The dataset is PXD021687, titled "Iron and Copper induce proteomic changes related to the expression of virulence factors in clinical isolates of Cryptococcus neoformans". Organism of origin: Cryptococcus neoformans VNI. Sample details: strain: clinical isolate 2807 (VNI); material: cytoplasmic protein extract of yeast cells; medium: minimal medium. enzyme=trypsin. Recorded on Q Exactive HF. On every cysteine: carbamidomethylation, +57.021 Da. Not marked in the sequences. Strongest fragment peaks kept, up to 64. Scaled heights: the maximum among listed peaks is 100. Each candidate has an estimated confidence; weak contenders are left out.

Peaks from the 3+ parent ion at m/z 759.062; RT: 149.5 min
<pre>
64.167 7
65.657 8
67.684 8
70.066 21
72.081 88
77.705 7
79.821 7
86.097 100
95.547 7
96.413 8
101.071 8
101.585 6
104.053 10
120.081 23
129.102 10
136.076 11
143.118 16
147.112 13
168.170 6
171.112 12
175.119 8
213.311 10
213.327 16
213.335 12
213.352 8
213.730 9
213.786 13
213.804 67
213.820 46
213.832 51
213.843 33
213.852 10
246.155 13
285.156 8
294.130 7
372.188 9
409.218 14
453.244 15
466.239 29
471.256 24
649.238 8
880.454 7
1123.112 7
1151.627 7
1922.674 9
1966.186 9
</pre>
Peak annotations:
175.119: y1 +R
246.155: y2 +A
409.218: y3 +Y
466.239: y4 +G
285.156: b3 +VGQ
372.188: b4 +S
471.256: b5 +V
453.244: b5-H2O
129.102: a2
143.118: internal-AV-CO
171.112: internal-AV
70.066: Imm-P
72.081: Imm-V
86.097: Imm-L/I
101.071: Imm-Q
104.053: Imm-M
136.076: Imm-Y
Potential peptides: {"VGQSVPVIDGVSAAVDMAIGYAR": "90%"}
Modified residues: none
Chemical formula: C99H163N27O32S
Monoisotopic mass: 2274.1678 Da
Intensity explained: 48%
Backbone bonds with an ion: 7 of 22
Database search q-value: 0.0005
Source protein: Uncharacterized protein (CNAG_01161, J9VQW3)
Taxon: Cryptococcus neoformans
Neutral mass: 2274.164 Da
Residues the ladder does not order: V1-Q3, P6-I19